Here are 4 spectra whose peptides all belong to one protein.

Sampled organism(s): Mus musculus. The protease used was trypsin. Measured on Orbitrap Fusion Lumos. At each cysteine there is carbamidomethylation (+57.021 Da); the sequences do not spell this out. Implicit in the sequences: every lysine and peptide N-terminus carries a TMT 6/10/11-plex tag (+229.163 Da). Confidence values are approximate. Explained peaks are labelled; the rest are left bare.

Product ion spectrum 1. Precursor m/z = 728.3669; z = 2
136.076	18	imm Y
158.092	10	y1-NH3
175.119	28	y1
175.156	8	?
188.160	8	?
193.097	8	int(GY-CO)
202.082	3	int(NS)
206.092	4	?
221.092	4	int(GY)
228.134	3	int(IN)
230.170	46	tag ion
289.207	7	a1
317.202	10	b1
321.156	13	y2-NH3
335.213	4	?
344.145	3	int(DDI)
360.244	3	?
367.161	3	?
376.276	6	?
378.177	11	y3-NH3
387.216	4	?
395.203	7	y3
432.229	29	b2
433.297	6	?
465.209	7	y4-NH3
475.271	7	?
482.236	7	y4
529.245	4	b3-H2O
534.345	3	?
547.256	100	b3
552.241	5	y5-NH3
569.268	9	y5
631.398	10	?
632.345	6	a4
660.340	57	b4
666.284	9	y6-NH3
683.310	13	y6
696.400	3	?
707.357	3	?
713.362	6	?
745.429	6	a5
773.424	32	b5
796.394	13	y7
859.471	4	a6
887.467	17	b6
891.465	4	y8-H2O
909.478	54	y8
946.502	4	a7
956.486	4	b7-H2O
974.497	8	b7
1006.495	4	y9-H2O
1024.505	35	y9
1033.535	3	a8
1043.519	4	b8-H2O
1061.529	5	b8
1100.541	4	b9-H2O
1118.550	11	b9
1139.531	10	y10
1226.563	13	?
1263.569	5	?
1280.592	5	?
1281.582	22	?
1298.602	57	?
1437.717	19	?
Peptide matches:
- SDDIINSSGYR | very high, 99%

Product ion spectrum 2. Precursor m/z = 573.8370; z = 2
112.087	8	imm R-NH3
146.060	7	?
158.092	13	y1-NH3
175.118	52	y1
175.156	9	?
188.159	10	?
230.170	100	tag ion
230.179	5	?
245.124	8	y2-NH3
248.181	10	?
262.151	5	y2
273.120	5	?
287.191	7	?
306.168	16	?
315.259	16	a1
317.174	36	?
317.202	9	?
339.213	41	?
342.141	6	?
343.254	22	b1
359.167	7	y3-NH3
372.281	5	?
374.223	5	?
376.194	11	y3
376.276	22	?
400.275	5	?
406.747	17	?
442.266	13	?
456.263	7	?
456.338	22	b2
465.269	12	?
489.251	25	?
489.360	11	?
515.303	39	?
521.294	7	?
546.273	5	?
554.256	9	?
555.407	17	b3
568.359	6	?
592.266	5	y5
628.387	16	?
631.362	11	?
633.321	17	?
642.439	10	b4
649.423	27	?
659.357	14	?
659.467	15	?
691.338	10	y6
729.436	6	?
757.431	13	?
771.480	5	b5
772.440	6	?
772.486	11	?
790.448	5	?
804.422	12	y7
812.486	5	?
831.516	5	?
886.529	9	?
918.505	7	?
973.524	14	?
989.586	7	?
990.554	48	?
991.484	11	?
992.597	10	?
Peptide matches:
- LLVSENSR | very high, 99%

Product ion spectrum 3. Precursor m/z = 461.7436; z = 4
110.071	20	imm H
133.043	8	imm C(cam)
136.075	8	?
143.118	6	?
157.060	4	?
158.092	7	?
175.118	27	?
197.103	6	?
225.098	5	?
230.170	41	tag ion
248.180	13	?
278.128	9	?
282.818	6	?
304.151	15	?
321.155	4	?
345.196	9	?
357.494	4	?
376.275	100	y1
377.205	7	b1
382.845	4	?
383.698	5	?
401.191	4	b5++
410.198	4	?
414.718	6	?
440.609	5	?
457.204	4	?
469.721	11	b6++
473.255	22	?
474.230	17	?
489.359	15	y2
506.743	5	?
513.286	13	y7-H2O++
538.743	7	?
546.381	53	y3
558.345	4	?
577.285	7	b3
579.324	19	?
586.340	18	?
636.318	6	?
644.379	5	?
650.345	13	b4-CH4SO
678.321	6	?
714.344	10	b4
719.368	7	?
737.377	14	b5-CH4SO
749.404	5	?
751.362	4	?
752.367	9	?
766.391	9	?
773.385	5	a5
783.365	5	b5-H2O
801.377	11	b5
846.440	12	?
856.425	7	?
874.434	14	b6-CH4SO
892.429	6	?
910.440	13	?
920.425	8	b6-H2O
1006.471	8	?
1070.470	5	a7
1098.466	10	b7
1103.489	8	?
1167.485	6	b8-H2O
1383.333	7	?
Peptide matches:
- M[+15.9949]AEHSHCSLGIK | very high, 99%

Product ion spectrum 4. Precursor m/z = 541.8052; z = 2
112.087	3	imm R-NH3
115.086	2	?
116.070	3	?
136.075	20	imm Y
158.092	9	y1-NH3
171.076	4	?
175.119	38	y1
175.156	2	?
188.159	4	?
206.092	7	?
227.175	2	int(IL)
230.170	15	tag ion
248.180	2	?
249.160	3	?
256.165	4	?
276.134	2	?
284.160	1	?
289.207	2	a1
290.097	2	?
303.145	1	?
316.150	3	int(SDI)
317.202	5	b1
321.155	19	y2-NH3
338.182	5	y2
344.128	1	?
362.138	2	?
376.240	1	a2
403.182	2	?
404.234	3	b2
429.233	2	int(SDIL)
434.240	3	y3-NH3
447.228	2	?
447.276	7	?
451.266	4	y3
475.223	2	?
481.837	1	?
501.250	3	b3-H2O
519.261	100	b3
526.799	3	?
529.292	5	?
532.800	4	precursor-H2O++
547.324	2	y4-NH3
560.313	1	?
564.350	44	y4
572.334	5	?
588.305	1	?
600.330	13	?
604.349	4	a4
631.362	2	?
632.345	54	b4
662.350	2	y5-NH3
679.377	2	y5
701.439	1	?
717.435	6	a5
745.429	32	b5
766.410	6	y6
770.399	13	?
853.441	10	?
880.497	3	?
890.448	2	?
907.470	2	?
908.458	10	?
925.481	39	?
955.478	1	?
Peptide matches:
- SSDILYR | very high, 99%

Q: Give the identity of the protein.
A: Acyl-coenzyme A synthetase ACSM2, mitochondrial (Acsm2, Q8K0L3).

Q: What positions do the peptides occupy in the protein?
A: SSDILYR (142-148), LLVSENSR (181-188), MAEHSHCSLGIK (230-241), SDDIINSSGYR (463-473).

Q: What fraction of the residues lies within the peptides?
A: 38 of 575 residues, which is 7%.